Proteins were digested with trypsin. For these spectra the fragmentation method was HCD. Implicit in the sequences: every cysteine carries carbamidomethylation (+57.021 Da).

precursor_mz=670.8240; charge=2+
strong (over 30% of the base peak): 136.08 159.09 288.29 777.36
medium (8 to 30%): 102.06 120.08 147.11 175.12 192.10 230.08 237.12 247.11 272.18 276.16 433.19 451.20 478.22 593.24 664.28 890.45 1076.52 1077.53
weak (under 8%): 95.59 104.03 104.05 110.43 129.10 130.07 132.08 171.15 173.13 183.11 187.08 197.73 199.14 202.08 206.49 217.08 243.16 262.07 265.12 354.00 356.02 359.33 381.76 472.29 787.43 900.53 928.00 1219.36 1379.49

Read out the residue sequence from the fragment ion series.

Neutral precursor mass: 1339.633 Da, from m/z 670.8240 at charge 2+.

The y series is read from the C-terminus and starts from water plus a proton (19.018):
y1 147.11: +128.09 = K
y2 276.16: +129.05 = E
y4 478.22: +202.06 = a mass that would fit A + M, or D + S
y5 593.24: +115.02 = D
y6 664.28: +71.04 = A
y7 777.36: +113.08 = L/I
y8 890.45: +113.09 = L/I
y9 1076.52: +186.07 = W
The gap from the last y ion to the whole peptide (MH+) is 264.12, which corresponds to a mass that would fit T + Y

Stepping through the b ions from the N-terminus, beginning from a proton (1.007):
b2 265.12: +264.11 = a mass that would fit T + Y
b3 451.20: +186.08 = W

Sequence with mass gaps: [264.11]WLLAD[202.06]EK. Any L could be I.

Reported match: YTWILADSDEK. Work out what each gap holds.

264.11: YT, 264.111 by calculation
202.06: SD, 202.059 by calculation
Peptide mass: 1339.630 Da (calculated).

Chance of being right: 0.99
Ions assigned:
102.06	imm. E
129.10	y1-H2O
136.08	imm. Y
147.11	y1
159.09	imm. W
237.12	a2
247.11	b2-H2O
265.12	b2
276.16	y2
433.19	b3-H2O
451.20	b3
478.22	y4
593.24	y5
664.28	y6
777.36	y7
890.45	y8
1076.52	y9